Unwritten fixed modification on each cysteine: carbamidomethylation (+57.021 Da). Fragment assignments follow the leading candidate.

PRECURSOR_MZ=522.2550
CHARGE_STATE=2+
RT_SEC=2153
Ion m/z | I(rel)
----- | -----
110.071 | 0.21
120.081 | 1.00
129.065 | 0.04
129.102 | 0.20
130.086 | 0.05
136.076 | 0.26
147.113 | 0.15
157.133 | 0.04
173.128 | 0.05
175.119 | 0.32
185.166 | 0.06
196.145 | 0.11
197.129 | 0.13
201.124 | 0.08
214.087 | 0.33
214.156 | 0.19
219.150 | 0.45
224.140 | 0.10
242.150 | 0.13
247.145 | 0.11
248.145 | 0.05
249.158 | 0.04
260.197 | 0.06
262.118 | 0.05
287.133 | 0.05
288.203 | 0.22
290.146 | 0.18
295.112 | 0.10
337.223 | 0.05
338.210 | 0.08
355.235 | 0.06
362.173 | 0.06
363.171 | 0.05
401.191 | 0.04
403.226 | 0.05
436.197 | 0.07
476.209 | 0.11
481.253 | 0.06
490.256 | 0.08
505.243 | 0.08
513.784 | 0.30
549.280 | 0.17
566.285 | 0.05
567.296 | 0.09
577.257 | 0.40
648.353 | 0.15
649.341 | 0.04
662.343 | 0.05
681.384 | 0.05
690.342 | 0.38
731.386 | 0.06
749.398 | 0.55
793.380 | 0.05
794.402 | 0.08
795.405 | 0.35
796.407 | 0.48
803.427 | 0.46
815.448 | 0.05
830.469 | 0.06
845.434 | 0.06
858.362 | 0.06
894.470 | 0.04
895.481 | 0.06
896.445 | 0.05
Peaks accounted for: 120.081 = immonium F, 175.119 = y1, 295.112 = b2, 436.197 = y3, 490.256 = p-CH4SO++, 549.280 = y4, 648.353 = y5, 731.386 = y6-H2O, 749.398 = y6, 896.445 = y7
Leading candidate: FM[Oxidation]TVLCTR (firm)
Mods: oxidation on M2
Elemental formula: C44H74N12O13S2
Mass error: +1.4 ppm
Intensity explained: 26%
Backbone bonds with an ion: 6 of 7
Protein match: Annexin A6 (Anxa6, P14824)
Position in protein: 547-554
Organism: Mus musculus
Neutral mass: 1042.495 Da
Stretches of unproven order: C6-T7
Likely also present: QLLLTADDR (2+), giving 242.150 = b2, 290.146 = y2, 355.235 = b3, 476.209 = y4, 577.257 = y5, 690.342 = y6, 803.427 = y7

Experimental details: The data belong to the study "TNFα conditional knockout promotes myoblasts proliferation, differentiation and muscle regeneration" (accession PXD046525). The sample comes from Mus musculus. Conditions of this sample: material: primary myoblasts; genotype: floxed control (Tnf flox); time: 2 days differentiation; extract: nuclear protein fraction. Digest: trypsin. The peptide ions were fragmented by HCD; the mass spectrometer was Orbitrap Exploris 480.